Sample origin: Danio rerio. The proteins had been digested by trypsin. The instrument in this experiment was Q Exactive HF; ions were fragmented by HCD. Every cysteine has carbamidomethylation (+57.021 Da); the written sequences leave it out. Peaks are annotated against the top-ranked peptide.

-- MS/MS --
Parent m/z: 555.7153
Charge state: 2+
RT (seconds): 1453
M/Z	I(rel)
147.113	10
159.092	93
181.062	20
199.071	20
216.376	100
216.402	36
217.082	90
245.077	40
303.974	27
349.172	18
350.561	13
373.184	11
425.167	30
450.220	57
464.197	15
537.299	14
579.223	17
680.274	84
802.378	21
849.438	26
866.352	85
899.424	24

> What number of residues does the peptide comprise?
The peptide has 9 residues.

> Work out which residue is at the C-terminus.
K = lysine.

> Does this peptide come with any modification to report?
No, none.

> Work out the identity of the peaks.
y1+ +K: 147.113
y3+ +SD: 349.172
y4+ +D: 464.197
y5+ +D: 579.223
y6+ +T: 680.274
y7+ +W: 866.352
b2+ +DE: 245.077
y7-NH3++: 425.167
a2+: 217.082
W immonium: 159.092

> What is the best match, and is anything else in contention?
DEWTDDSDK (99%)